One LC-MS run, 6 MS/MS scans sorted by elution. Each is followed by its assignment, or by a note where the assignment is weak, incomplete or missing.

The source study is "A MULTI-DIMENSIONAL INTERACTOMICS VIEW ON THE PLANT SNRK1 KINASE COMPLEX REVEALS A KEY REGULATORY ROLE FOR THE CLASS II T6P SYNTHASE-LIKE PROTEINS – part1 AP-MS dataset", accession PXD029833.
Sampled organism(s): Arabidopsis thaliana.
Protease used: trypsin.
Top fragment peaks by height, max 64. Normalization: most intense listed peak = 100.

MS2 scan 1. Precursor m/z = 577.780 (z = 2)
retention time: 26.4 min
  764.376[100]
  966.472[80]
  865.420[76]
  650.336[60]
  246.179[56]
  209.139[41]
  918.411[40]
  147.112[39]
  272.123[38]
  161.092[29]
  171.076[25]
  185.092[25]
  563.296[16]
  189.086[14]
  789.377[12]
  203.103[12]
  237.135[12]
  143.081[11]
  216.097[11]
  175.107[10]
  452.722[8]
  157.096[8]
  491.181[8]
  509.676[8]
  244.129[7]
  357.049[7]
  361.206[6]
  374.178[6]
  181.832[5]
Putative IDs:
#1 STTTNSTTDVK, probability 0.99
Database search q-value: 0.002; Cleavage: one end was not made by the enzyme; Stretches of unproven order: S1-T2
Interpreted peaks:
764.376	y7
966.472	y9
865.420	y8
650.336	y6
246.179	y2
147.112	y1
272.123	b3-H2O
161.092	a2
171.076	b2-H2O
185.092	internal TT-H2O
563.296	y5
189.086	b2
203.103	internal TT
216.097	internal TN
175.107	internal TT-CO
361.206	y3
374.178	y7-NH3(2+)

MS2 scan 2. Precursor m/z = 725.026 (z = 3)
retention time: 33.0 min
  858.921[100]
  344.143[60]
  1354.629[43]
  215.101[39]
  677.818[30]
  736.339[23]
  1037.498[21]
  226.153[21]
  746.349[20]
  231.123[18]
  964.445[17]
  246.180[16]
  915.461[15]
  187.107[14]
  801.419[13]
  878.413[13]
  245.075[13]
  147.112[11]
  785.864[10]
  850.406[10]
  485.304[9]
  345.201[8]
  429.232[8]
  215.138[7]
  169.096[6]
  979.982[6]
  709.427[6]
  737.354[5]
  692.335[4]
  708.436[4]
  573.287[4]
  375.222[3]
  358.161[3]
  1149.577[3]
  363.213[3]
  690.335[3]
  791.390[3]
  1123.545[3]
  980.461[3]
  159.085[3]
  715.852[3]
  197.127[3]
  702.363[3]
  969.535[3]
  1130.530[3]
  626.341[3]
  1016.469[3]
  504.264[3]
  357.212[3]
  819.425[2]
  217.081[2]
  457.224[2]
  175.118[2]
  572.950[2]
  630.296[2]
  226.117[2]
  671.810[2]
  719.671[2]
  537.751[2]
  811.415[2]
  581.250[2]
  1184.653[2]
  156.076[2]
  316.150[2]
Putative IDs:
#1 VDEIPKHPQNHSTWEEVK, probability 0.99
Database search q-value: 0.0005; Cleavage: one end was not made by the enzyme; Stretches of unproven order: P5-K6, P8-H11
Interpreted peaks:
858.921	y14(2+)
344.143	b3
1354.629	y11
215.101	b2
677.818	y11(2+)
1037.498	y17(2+)
226.153	internal PK
746.349	y12(2+)
964.445	b16(2+)
246.180	y2
915.461	y15(2+)
187.107	a2
801.419	b7-H2O
878.413	y7
245.075	internal DE
147.112	y1
850.406	y14-NH3(2+)
429.232	a4
979.982	y16(2+)
375.222	y3
358.161	internal DEI
363.213	internal PKH
690.335	y5
791.390	y6
702.363	internal PKHPQN
504.264	y4
357.212	y3-H2O
819.425	b7
217.081	internal DE-CO
457.224	b4
226.117	internal PQ
316.150	a3

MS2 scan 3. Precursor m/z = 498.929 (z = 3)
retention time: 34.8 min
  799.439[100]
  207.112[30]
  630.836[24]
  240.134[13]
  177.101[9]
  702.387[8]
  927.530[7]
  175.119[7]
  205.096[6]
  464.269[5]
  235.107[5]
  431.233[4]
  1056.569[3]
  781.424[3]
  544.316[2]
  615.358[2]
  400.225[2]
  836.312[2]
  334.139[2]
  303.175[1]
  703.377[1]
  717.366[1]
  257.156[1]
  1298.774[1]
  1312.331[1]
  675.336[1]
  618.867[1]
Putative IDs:
#1 AYGFEKPSAIQQR, probability 0.99
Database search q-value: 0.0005; Cleavage: one end was not made by the enzyme; Stretches of unproven order: A1-Y2, G3-F4
Interpreted peaks:
799.439	y7
207.112	a2
630.836	y11(2+)
177.101	internal GF-CO
702.387	y6
927.530	y8
175.119	y1
205.096	internal GF
464.269	y8(2+)
235.107	b2
431.233	y3
1056.569	y9
781.424	y7-H2O
544.316	y4
615.358	y5
400.225	y7(2+)
334.139	internal GFE
303.175	y2

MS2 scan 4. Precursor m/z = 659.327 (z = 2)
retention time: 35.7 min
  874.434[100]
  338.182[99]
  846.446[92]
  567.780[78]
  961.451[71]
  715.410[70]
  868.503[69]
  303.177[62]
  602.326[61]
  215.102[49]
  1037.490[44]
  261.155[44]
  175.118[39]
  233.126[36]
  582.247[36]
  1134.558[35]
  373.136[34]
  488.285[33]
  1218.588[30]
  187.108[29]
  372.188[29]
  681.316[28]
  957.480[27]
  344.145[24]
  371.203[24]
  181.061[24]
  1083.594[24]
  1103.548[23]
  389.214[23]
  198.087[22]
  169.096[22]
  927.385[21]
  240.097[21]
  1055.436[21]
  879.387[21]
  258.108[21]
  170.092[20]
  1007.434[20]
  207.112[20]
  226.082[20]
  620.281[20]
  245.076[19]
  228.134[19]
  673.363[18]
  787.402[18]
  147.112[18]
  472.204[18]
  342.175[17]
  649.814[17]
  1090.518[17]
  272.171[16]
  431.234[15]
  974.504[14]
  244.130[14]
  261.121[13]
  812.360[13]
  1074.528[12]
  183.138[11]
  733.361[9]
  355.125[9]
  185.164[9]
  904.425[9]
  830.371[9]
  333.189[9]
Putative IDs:
#1 VDEQMINVQNK, probability 0.50
#2 VDEQMLNVQNK, probability 0.50
I/L variants: identical fragment masses.
Interpreted peaks, assuming the first:
846.446	y7
715.410	y6
602.326	y5
215.102	b2
261.155	y2
373.136	internal DEQ
488.285	y4
1218.588	y10
187.108	a2
372.188	y3-NH3
957.480	y8-NH3
344.145	b3
371.203	y3-H2O
1103.548	y9
389.214	y3
147.112	y1
472.204	b4
342.175	internal NVQ
974.504	y8
244.130	y2-NH3
812.360	b7-H2O
355.125	internal DEQ-H2O
830.371	b7

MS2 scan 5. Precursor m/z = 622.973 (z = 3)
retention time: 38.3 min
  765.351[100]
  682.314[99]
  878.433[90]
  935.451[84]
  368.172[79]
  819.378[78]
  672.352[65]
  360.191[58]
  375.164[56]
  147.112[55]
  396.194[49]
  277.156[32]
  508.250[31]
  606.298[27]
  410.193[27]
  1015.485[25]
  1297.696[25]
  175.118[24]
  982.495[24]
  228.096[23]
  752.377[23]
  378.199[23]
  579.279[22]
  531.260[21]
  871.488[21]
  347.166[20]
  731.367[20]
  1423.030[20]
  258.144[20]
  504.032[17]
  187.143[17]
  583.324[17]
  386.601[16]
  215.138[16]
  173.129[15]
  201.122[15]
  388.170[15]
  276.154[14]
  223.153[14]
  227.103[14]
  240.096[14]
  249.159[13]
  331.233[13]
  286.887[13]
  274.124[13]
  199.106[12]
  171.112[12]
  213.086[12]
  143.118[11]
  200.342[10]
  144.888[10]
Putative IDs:
#1 K[Methyl]FYNDHLESLQAMEK, probability 0.90
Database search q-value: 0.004; Stretches of unproven order: K1-D5, Q11-M13
Interpreted peaks:
682.314	b5
935.451	y8
819.378	b6
360.191	y6(2+)
147.112	y1
606.298	y5
410.193	b6(2+)
531.260	b8(2+)
258.144	y2-H2O
276.154	y2

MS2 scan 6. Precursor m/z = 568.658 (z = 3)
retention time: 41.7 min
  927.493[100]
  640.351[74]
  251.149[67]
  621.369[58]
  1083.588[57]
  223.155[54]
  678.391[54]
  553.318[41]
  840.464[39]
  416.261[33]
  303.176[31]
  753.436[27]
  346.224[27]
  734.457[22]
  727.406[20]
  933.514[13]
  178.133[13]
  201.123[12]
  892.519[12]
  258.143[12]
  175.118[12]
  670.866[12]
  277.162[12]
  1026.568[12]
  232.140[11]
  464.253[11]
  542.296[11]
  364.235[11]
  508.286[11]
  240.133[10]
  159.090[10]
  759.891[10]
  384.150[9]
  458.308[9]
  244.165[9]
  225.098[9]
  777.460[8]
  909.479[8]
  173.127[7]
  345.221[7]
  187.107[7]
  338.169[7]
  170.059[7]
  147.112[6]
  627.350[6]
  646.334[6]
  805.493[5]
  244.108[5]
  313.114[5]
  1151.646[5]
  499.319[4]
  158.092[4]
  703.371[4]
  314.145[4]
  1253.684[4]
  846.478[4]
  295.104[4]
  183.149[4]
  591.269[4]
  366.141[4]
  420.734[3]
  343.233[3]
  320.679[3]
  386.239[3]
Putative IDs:
#1 HLLSGLGVSSLSHIAGR, probability 0.99
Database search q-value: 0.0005; Cleavage: one end was not made by the enzyme; Stretches of unproven order: H1-L2
Interpreted peaks:
927.493	y9
640.351	y6
251.149	b2
621.369	b6
1083.588	y11
223.155	a2
678.391	b7
553.318	y5
840.464	y8
416.261	y4
303.176	y3
753.436	y7
346.224	b3-H2O
727.406	y15(2+)
933.514	b10-H2O
201.123	internal LS
258.143	internal LSG
175.118	y1
670.866	y14(2+)
277.162	y5(2+)
1026.568	y10
232.140	y2
464.253	y9(2+)
542.296	y11(2+)
364.235	b3
508.286	b5
240.133	internal LSG-H2O
225.098	internal SH
777.460	b8
909.479	y9-H2O
173.127	internal LS-CO
187.107	internal VS
627.350	y13(2+)
1151.646	b12
158.092	y1-NH3
1253.684	y13
846.478	b9-H2O
420.734	y8(2+)
320.679	y6(2+)